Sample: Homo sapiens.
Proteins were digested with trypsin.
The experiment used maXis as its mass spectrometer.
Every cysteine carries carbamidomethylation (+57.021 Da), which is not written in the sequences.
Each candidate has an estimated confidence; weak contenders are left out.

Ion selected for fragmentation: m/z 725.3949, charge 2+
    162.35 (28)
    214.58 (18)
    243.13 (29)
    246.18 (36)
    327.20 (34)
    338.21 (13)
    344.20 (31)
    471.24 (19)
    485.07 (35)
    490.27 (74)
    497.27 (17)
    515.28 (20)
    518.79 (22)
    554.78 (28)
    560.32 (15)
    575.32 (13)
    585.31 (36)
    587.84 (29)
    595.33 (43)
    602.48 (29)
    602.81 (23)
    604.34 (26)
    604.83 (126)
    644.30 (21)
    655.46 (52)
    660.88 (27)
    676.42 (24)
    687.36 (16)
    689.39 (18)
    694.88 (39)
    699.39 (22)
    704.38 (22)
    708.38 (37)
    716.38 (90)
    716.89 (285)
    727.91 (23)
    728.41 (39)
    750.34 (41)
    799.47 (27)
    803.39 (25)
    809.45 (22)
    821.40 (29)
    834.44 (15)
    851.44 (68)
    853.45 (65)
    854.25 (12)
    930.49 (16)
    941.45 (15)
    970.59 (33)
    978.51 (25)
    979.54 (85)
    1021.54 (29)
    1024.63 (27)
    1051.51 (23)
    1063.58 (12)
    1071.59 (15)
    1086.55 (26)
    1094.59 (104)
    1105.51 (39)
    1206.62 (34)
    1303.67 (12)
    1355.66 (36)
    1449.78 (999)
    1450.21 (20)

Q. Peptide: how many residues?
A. The peptide is 12 residues long.

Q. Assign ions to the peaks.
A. 246.18 = y2 | 704.38 = y6 | 851.44 = y7 | 979.54 = y8 | 490.27 = y8^2 | 1094.59 = y9 | 604.34 = y10^2 | 660.88 = y11^2 | 243.13 = b2 | 471.24 = b4 | 602.81 = b10^2 | 1303.67 = b11 | 687.36 = y6-17 | 834.44 = y7-17 | 595.33 = y10-18^2 | 338.21 = b3-18 | 728.41 = b6-18 | 716.38 = p-18^2 | 716.89 = p-17^2 | 1449.78 = p

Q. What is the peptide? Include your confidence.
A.
  EILDKFTEEVVK (almost certain, 99%)